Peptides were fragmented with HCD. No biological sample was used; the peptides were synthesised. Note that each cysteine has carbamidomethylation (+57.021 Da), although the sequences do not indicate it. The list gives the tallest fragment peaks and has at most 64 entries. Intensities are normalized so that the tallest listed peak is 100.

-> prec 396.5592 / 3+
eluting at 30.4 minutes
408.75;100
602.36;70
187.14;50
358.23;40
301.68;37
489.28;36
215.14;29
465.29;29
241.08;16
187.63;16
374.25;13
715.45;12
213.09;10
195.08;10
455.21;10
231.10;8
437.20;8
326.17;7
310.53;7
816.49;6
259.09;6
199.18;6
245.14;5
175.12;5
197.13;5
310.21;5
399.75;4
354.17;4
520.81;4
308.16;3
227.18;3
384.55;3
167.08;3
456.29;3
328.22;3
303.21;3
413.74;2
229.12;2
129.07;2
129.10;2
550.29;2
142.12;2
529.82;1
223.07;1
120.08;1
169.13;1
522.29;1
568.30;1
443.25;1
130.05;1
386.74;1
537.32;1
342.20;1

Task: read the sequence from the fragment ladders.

The 3+ precursor ion, m/z 396.5592, has neutral mass 1186.656 Da.

y ions read from the C-terminal end; the starting point is water plus a proton (19.018):
y1 175.12: +156.10 = R
y2 303.21: +128.09 = K
y3 374.25: +71.04 = A
y4 489.28: +115.03 = D
y5 602.36: +113.08 = L/I
y6 715.45: +113.09 = L/I
y7 816.49: +101.04 = T
MH+ - last y ion: 371.17 = a gap of unknown composition

The steps fix [gap 371.17]TLLDAKR, where a mass stands for residues that they leave open. I and L are not distinguished.

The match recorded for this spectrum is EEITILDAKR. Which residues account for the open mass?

EEI weighs 371.169, for the gap of 371.17.
Total: 1186.656 Da calculated, 1186.656 Da from the precursor.

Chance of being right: 99%
Fragment annotation: 175.12 y1, 303.21 y2, 374.25 y3, 187.63 y3^2, 489.28 y4, 245.14 y4^2, 602.36 y5, 301.68 y5^2, 715.45 y6, 358.23 y6^2, 816.49 y7, 408.75 y7^2, 465.29 y8^2, 310.53 y8^3, 529.82 y9^2, 259.09 b2, 399.75 y7-18^2, 456.29 y8-18^2, 520.81 y9-18^2, 241.08 b2-18, 354.17 b3-18, 455.21 b4-18, 568.30 b5-18, 231.10 a2, 187.14 int(IT-28), 197.13 int(IT-18), 199.18 int(IL-28), 215.14 int(IT), 227.18 int(IL), 229.12 int(LD), 310.21 int(ITI-18), 328.22 int(ITI), 342.20 int(ILD), 443.25 int(TILD)